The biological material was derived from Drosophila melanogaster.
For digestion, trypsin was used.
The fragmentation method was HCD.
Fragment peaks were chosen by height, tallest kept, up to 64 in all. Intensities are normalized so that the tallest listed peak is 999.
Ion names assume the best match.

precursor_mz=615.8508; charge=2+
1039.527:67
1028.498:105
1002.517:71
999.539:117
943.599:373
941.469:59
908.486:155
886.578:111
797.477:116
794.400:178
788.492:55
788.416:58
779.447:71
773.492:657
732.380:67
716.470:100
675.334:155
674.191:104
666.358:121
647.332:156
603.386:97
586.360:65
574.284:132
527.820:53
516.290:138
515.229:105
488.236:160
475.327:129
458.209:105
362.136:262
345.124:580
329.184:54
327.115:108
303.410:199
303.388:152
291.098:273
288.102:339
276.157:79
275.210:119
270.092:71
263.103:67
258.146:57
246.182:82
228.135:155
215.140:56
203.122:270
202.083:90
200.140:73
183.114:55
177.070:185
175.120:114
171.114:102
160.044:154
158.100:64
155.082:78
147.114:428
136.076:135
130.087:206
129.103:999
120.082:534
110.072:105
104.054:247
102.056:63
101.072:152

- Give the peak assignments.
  {"147.114": "y1 +K", "275.210": "y2 +K", "475.327": "y4 +SL", "603.386": "y5 +Q", "716.470": "y6 +L", "773.492": "y7 +G", "886.578": "y8 +L", "943.599": "y9 +G", "160.044": "b1 +(+27.99)-M", "288.102": "b2 +Q", "345.124": "b3 +G", "458.209": "b4 +L", "515.229": "b5 +G", "129.103": "y1-H2O", "130.087": "y1-NH3", "586.360": "y5-NH3", "527.820": "y10-NH3^2", "270.092": "b2-H2O", "327.115": "b3-H2O", "228.135": "internal-GLG", "329.184": "internal-LQS", "101.072": "immonium Q", "104.054": "immonium M"}

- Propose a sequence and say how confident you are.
  1. (+27.99)-MQGLGLQSLKK (probable, 90%)

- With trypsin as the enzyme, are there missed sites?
  1 found, after K10.

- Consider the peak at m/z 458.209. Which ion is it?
  The peak at m/z 458.209 comes from b4, that is, the first 4 residues (MQGL), charge 1+.